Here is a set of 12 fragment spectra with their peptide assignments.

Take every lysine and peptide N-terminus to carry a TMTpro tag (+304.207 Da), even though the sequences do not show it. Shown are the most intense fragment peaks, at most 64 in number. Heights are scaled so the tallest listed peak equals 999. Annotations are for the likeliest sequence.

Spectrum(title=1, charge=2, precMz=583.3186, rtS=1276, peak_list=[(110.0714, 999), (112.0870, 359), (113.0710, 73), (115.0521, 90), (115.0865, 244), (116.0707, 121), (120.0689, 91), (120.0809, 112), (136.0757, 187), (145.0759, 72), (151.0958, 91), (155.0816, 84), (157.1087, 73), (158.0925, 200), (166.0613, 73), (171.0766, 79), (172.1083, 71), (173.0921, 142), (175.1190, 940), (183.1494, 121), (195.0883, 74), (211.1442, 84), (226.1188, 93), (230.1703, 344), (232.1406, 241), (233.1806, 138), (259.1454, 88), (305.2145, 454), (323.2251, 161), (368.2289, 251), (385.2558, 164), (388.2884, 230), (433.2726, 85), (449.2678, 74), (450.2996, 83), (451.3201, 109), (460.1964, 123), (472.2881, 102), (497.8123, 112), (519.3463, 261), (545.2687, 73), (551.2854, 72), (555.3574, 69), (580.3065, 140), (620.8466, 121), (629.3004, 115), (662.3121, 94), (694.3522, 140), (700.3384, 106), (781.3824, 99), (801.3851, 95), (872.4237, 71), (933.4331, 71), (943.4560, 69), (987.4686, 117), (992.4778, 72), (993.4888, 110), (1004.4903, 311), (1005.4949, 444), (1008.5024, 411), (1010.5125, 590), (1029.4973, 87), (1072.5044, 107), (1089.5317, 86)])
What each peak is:
175.12	y1 +R
385.26	y3 +PL
472.29	y4 +S
449.27	b2 +SG
580.31	b3 +M
694.35	b4 +N
781.38	b5 +S
157.11	y1-H2O
158.09	y1-NH3
368.23	y3-NH3
700.34	y6-NH3
112.09	imm R-NH3
305.21	whole tag
Ranked matches:
- SGMNSPLR - 0.99
Backbone bonds with an ion: 5 of 7 | Protein match: Zinc finger protein 148 (ZNF148, Q9UQR1)

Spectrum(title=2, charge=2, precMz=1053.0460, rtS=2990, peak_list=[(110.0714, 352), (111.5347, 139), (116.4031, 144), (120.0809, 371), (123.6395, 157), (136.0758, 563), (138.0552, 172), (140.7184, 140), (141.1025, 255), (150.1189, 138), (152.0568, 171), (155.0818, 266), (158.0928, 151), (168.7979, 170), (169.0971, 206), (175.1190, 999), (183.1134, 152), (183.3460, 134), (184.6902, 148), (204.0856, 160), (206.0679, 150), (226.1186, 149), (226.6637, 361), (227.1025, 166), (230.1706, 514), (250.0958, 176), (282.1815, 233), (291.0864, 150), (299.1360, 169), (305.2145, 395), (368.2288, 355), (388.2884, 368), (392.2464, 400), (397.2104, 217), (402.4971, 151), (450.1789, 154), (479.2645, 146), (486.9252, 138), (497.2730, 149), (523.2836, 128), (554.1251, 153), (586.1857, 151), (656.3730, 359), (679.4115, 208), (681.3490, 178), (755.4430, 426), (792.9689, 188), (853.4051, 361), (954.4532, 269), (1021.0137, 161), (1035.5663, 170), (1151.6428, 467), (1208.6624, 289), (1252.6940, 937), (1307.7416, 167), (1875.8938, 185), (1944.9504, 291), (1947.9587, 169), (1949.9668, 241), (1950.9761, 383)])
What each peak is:
175.12	y1 +R
656.37	y6
755.44	y7 +V
1151.64	y11
1252.69	y12 +T
392.25	b1 +S
523.28	b2 +M
853.41	b6
954.45	b7 +T
158.09	y1-NH3
368.23	y3-NH3
397.21	PGLE internal
305.21	whole tag
Ranked matches:
- SMGTGDTPGLEVPSSPLR - 0.90
Backbone bonds with an ion: 7 of 17 | Protein match: Zinc finger C3HC-type protein 1 (ZC3HC1, Q86WB0)

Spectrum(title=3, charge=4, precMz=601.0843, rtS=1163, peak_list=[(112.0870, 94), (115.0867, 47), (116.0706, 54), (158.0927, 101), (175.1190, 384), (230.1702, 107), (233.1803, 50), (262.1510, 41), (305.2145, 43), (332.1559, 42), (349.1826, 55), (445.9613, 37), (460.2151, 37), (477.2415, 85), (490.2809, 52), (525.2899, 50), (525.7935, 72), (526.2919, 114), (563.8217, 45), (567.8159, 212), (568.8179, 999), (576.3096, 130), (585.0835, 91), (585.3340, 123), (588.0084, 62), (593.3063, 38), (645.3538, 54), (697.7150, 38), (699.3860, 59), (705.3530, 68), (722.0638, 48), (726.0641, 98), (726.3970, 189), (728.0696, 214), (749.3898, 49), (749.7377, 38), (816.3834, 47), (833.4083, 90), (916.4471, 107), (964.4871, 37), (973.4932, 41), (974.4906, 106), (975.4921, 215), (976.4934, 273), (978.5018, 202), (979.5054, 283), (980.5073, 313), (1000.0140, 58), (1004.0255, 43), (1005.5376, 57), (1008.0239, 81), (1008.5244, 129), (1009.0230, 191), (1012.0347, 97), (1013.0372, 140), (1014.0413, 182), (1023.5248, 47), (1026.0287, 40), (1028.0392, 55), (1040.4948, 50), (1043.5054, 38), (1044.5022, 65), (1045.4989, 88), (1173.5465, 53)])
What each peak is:
175.12	y1 +R
262.15	y2 +S
349.18	y3 +S
477.24	y4 +Q
576.31	y5 +V
705.35	y6 +E
833.41	y7 +Q
158.09	y1-NH3
332.16	y3-NH3
460.22	y4-NH3
816.38	y7-NH3
916.45	y8-CH4SO
1173.55	y10-CH4SO
585.08	precursor-CH4SO++++
112.09	imm R-NH3
305.21	whole tag
585.33	precursor-CH4SO++++ M+1
Ranked matches:
- KALSRQEM(ox)QEVQSSR - 0.99
Backbone bonds with an ion: 7 of 14 | Protein match: Heterogeneous nuclear ribonucleoproteins A2/B1 (HNRNPA2B1, P22626)

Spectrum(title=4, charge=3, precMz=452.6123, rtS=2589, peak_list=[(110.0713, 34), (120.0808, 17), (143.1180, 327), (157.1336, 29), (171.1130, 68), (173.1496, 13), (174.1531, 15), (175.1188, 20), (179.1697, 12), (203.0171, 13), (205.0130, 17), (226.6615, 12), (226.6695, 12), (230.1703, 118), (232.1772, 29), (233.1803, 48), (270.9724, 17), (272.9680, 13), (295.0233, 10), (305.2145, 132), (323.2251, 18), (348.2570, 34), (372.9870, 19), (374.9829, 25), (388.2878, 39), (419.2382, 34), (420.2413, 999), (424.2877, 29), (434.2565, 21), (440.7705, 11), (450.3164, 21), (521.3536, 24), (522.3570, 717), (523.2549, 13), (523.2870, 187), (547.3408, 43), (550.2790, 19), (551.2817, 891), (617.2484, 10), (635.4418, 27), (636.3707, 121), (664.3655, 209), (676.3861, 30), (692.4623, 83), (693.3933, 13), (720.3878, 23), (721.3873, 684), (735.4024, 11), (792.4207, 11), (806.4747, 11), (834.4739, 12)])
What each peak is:
522.36	y2 +AK
635.44	y3 +I
692.46	y4 +G
420.24	b1 +D
551.28	b2 +M
664.37	b3 +I
721.39	b4 +G
834.47	b5 +I
523.29	a2
636.37	a3
693.39	a4
806.47	a5
143.12	IG-CO internal
171.11	IG internal
305.21	whole tag
Ranked matches:
- DMIGIAK - 0.98
Backbone bonds with an ion: 5 of 6 | Protein match: ATP-dependent RNA helicase DDX42 (DDX42, Q86XP3)

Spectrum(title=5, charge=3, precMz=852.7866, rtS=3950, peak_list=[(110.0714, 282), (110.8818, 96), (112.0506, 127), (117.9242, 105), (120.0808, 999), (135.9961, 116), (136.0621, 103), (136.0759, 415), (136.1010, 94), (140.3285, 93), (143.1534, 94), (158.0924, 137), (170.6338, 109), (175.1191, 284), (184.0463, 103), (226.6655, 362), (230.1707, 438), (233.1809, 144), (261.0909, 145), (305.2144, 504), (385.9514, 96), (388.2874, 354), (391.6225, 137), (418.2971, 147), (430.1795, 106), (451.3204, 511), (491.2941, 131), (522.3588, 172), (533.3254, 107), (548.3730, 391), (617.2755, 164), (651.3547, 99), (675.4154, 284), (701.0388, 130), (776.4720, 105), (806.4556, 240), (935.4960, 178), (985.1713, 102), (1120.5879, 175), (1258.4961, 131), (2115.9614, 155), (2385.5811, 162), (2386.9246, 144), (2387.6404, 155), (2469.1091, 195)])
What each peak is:
451.32	y1 +K
548.37	y2 +P
491.29	b1 +W
675.42	b3 +AL
806.46	b4 +M
935.50	b5 +E
1120.59	b7 +GQ
305.21	whole tag
Ranked matches:
- WALMEGQMAQLQESTPK - 0.90
Backbone bonds with an ion: 7 of 16 | Protein match: Protein FAM234B (FAM234B, A2RU67)

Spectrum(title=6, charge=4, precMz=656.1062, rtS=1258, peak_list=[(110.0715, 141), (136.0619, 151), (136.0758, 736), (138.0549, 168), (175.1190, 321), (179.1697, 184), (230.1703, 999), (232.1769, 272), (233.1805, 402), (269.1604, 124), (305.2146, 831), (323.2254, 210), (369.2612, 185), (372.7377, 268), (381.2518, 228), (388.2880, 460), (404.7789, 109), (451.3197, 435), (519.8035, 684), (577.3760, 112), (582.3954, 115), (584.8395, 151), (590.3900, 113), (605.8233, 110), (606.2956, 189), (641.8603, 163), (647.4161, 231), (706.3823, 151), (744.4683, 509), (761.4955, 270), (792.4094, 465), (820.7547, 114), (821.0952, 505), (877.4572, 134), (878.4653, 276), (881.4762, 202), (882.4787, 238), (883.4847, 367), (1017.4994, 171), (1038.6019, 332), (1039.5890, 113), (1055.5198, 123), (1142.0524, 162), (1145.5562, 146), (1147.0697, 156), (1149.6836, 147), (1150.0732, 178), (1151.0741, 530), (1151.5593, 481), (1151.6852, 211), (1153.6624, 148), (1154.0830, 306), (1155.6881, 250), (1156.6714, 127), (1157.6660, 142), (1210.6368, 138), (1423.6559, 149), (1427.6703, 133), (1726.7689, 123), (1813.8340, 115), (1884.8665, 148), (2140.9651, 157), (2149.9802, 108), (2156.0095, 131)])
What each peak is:
451.32	y1 +K
761.50	y4 +PGR
381.25	y4++
1038.60	y6 +YN
519.80	y6++
1210.64	y8 +GD
605.82	y8++
1813.83	y14
1884.87	y15 +A
369.26	b1++ +K
404.78	b2++ +A
584.84	b6++
641.86	b7++ +N
706.38	b8++ +E
792.41	b10++ +GD
590.39	y2-NH3
647.42	y3-NH3
744.47	y4-NH3
372.74	y4-NH3++
136.08	imm Y
305.21	whole tag
Ranked matches:
- KASGSENEGDYNPGRK - 0.99
Backbone bonds with an ion: 8 of 15 | Protein match: DNA topoisomerase 2-beta (TOP2B, Q02880)

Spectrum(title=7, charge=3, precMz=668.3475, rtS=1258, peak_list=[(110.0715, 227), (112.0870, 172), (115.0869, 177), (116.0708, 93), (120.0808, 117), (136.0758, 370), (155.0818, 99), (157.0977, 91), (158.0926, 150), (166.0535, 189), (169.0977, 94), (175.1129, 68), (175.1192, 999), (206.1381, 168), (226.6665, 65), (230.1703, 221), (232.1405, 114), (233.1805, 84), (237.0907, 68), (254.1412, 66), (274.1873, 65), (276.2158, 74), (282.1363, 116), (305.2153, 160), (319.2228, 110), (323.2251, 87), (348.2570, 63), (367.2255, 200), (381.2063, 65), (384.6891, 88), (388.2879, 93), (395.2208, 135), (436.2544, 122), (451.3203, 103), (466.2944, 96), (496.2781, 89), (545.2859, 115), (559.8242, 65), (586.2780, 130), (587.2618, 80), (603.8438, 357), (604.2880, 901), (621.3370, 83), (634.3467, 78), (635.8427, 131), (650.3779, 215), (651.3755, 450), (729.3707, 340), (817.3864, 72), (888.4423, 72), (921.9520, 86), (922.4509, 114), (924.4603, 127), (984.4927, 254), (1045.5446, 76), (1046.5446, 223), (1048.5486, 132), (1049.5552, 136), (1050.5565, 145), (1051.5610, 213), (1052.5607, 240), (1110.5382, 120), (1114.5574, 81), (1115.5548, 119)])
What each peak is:
175.12	y1 +R
545.29	y5
729.37	y7 +PS
984.49	y10 +PGT
158.09	y1-NH3
112.09	imm R-NH3
305.22	whole tag
Ranked matches:
- RDTSGPTPGTPSPAMAR - 0.90
Backbone bonds with an ion: 4 of 16 | Protein match: Proline-rich protein 36 (PRR36, Q9H6K5)

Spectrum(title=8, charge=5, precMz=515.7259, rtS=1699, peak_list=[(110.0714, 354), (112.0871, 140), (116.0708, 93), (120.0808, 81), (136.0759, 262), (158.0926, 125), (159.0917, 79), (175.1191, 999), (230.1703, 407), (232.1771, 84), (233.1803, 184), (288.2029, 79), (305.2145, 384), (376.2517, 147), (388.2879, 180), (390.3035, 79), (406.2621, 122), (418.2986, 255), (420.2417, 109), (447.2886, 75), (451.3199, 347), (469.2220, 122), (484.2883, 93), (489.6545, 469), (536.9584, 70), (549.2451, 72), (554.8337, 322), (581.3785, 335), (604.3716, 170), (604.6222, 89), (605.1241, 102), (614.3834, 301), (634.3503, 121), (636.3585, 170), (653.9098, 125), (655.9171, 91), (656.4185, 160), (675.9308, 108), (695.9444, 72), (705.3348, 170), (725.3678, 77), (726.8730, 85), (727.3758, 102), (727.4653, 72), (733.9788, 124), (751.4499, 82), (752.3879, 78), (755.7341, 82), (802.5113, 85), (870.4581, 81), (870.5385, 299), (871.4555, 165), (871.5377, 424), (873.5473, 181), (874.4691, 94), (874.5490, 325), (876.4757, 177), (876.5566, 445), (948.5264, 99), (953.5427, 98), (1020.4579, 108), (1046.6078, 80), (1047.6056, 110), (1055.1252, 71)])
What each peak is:
175.12	y1 +R
288.20	y2 +L
581.38	y5 +PPV
733.98	y10++
489.65	y10+++
376.25	b1 +A
447.29	b2 +A
554.83	b6++
604.37	b7++ +V
158.09	y1-NH3
675.93	y9-NH3++
112.09	imm R-NH3
305.21	whole tag
Ranked matches:
- AAGKGDVPTKRPPVLR - 0.90
Backbone bonds with an ion: 7 of 15 | Protein match: Large ribosomal subunit protein eL8 (RPL7A, P62424)

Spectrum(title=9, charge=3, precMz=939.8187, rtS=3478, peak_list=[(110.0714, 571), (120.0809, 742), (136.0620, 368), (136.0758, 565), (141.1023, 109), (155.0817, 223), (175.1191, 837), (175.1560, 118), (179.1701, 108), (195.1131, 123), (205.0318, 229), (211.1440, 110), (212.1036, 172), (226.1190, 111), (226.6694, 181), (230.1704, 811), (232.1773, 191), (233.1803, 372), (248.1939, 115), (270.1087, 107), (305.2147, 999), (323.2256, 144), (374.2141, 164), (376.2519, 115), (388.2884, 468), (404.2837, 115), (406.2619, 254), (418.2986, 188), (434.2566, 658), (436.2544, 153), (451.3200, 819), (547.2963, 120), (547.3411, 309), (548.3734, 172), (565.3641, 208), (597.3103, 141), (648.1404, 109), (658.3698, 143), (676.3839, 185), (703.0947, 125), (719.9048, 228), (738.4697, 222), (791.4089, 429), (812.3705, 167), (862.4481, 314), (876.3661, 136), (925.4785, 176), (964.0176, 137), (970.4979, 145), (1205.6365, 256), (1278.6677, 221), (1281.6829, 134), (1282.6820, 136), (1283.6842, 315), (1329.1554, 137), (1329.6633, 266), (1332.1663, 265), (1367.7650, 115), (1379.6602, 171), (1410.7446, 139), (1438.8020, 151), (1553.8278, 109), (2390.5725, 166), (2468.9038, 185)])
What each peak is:
451.32	y1 +K
738.47	y4 +SSL
1367.77	y9
1438.80	y10 +A
719.90	y10++
1553.83	y11 +D
434.26	b1 +E
547.34	b2 +L
676.38	b3 +E
791.41	b4 +D
862.45	b5 +A
1379.66	b10
658.37	b3-H2O
406.26	a1
305.21	whole tag
Ranked matches:
- ELEDATETADAMNREVSSLK - 0.99
Backbone bonds with an ion: 10 of 19 | Protein match: Myosin-9 (MYH9, P35579)

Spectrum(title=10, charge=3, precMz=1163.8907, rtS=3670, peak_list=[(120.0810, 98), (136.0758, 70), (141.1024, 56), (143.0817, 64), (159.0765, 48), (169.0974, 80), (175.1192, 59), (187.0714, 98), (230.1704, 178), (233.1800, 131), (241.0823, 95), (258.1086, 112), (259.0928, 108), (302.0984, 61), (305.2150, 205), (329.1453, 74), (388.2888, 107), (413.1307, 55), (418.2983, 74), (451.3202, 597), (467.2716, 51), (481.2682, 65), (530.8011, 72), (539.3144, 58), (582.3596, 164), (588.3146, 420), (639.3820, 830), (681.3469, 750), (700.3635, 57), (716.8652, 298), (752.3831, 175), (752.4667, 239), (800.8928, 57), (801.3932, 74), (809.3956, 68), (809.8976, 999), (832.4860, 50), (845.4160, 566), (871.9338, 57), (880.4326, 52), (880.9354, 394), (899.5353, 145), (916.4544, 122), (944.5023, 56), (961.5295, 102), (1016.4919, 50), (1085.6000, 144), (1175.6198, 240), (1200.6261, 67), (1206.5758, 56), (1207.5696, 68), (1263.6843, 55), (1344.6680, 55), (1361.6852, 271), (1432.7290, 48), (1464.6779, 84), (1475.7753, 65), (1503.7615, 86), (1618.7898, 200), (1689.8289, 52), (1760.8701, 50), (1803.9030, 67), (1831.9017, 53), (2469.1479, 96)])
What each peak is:
451.32	y1 +K
582.36	y2 +M
639.38	y3 +G
752.47	y4 +L
899.54	y5 +F
1085.60	y7 +GE
1200.63	y8 +D
418.30	b1 +L
832.49	b4 +REE
961.53	b5 +E
481.27	b5++
530.80	b6++ +V
1175.62	b7 +D
588.31	b7++
1361.69	b9 +AD
681.35	b9++
1432.73	b10 +A
716.87	b10++
1503.76	b11 +A
752.38	b11++
1618.79	b12 +D
809.90	b12++
1689.83	b13 +A
845.42	b13++
1760.87	b14 +A
880.94	b14++
1831.90	b15 +A
916.45	b15++
1016.49	b17++ +AE
944.50	b5-NH3
1344.67	b9-NH3
800.89	b12-H2O++
871.93	b14-H2O++
1475.78	a11
1803.90	a15
143.08	AA internal
159.08	DA-CO internal
187.07	DA internal
241.08	EE-H2O internal
258.11	ADA internal
259.09	EE internal
302.10	DAD internal
329.15	ADAA internal
120.08	imm F
305.22	whole tag
801.39	b12-H2O++ M+1
Ranked matches:
- LREEEVDADAADAAAAEEEDGEFLGMK - 0.99
Backbone bonds with an ion: 20 of 26 | Protein match: Protein YIPF3 (YIPF3, Q9GZM5)

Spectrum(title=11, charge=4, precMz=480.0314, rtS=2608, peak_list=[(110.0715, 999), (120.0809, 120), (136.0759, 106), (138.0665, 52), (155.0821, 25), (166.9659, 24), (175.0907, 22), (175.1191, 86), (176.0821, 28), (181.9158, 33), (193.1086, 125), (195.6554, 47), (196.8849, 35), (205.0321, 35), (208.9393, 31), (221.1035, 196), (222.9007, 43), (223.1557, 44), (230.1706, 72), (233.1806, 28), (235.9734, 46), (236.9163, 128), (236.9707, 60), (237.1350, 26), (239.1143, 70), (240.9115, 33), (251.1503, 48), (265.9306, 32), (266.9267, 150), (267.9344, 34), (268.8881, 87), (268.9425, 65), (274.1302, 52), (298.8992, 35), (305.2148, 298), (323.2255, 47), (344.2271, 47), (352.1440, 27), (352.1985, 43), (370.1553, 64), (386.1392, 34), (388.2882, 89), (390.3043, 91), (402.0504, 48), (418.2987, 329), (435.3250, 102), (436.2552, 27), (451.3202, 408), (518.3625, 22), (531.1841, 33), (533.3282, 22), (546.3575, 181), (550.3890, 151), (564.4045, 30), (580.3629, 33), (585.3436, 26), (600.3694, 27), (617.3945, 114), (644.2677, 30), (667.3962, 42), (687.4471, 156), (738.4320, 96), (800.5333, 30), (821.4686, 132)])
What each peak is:
451.32	y1 +K
550.39	y2 +V
687.45	y3 +H
344.23	y3++
800.53	y4 +L
585.34	y7++ +MTH
418.30	b1 +L
546.36	b2 +Q
617.39	b3 +A
600.37	b3-NH3
390.30	a1
518.36	a2
221.10	TH-H2O internal
223.16	HL-CO internal
237.14	HV internal
239.11	TH internal
251.15	HL internal
352.14	MTH-H2O internal
352.20	THL internal
370.16	MTH internal
110.07	imm H
305.21	whole tag
Ranked matches:
- LQAMMTHLHVK - 0.99
Backbone bonds with an ion: 8 of 10 | Protein match: Forkhead box protein P1 (FOXP1, Q9H334)

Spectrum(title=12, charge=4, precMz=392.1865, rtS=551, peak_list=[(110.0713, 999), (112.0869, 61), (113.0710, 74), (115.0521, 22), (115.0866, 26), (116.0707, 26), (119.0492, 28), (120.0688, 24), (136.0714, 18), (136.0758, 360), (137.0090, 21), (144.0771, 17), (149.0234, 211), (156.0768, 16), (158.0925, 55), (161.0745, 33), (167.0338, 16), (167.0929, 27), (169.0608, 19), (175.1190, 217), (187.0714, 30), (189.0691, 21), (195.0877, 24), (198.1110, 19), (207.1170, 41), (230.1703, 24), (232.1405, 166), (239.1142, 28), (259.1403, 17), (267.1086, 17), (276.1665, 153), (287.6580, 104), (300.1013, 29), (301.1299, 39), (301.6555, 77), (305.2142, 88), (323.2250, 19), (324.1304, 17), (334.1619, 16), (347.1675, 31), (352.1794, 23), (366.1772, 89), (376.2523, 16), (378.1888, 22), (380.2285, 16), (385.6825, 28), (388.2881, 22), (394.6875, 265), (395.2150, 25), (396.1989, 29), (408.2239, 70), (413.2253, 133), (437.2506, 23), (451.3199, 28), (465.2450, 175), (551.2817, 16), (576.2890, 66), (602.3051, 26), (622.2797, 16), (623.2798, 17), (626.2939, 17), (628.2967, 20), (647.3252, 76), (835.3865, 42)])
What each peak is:
175.12	y1 +R
276.17	y2 +T
413.23	y3 +H
207.12	y3++
576.29	y4 +Y
647.33	y5 +A
835.39	y7 +GM
408.22	b1 +C
465.25	b2 +G
602.31	b3 +H
301.66	b3++
366.18	b4++ +E
394.69	b5++ +G
158.09	y1-NH3
259.14	y2-NH3
395.22	y3-H2O
396.20	y3-NH3
198.11	y3-H2O++
385.68	b5-H2O++
380.23	a1
437.25	a2
161.07	GM-CO internal
167.09	GH-CO internal
169.06	EG-H2O internal
187.07	EG internal
189.07	GM internal
195.09	GH internal
239.11	HT internal
267.11	HE internal
301.13	YH internal
324.13	GHE internal
110.07	imm H
112.09	imm R-NH3
136.08	imm Y
305.21	whole tag
Ranked matches:
- CGHEGMAYHTR - 0.99
Backbone bonds with an ion: 10 of 10 | Protein match: DNA-directed RNA polymerase I subunit RPA12 (POLR1H, Q9P1U0)

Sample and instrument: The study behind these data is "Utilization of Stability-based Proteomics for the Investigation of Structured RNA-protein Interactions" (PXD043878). Origin (species): Homo sapiens. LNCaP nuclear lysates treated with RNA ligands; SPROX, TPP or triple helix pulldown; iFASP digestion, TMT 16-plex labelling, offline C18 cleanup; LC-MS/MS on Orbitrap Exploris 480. Sample details: strain: LNCaP; material: nuclear lysate. The digestion used trypsin. Run on Orbitrap Exploris 480, fragmented with HCD.